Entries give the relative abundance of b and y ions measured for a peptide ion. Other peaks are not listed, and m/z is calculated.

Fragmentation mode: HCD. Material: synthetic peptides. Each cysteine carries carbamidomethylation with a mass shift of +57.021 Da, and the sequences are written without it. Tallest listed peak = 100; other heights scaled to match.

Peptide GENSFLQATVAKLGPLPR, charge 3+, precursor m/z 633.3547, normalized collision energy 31
1363.842 <2> y13
1250.758 <9> y12
1122.699 <23> y11
1051.662 <20> y10
950.615 <16> y9
856.496 <41> y16²⁺
851.546 <39> y8
799.475 <38> y15²⁺
780.509 <23> y7
755.959 <54> y14²⁺
682.425 <100> y13²⁺
652.414 <45> y6
648.299 <3> b6
625.883 <58> y12²⁺
561.853 <38> y11²⁺
539.330 <66> y5
535.215 <4> b5
526.335 <17> y10²⁺
482.309 <24> y4
475.811 <6> y9²⁺
426.277 <8> y8²⁺
390.758 <6> y7²⁺
388.146 <13> b4
385.256 <2> y3
301.114 <13> b3
272.172 <13> y2
241.658 <3> y4²⁺
187.071 <54> b2
175.119 <5> y1

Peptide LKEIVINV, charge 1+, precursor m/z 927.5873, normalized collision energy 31
814.503 <2> y7
810.508 <16> b7
696.465 <57> b6
583.381 <100> b5
557.366 <3> y5
484.313 <53> b4
444.282 <3> y4
371.229 <66> b3
345.213 <10> y3
242.186 <35> b2
232.129 <14> y2

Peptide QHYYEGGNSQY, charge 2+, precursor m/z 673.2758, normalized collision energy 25
1164.470 <39> b10
1036.412 <58> b9
949.380 <90> b8
835.337 <43> b7
778.315 <24> b6
754.300 <10> y7
721.294 <58> b5
625.258 <10> y6
592.251 <28> b4
582.739 <39> b10²⁺
518.710 <100> b9²⁺
475.194 <43> b8²⁺
429.188 <26> b3
418.172 <5> b7²⁺
397.172 <21> y3
310.140 <41> y2
266.125 <17> b2
182.081 <56> y1

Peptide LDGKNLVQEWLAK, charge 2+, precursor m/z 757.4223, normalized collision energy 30
1400.753 <5> y12
1296.695 <5> b11
1285.726 <9> y11
1183.611 <7> b10
997.531 <7> b9
986.567 <100> y8
873.483 <79> y7
868.489 <3> b8
774.414 <60> y6
740.430 <20> b7
646.356 <23> y5
643.367 <28> y11²⁺
641.362 <25> b6
614.856 <19> y10²⁺
528.278 <42> b5
517.313 <28> y4
331.234 <20> y3
229.118 <13> b2
218.150 <40> y2
147.113 <23> y1

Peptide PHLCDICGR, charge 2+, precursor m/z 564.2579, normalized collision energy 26
1030.456 <6> y8
893.397 <100> y7
780.313 <43> y6
736.345 <2> b6
623.261 <6> b5
620.282 <8> y5
515.732 <92> y8²⁺
505.255 <15> y4
392.171 <2> y3
348.203 <10> b3
235.119 <80> b2
175.119 <3> y1

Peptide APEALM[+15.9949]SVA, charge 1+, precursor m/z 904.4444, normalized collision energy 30
815.397 <26> b8
716.328 <37> b7
629.296 <78> b6
482.261 <83> b5
369.177 <73> b4
298.140 <100> b3
169.097 <19> b2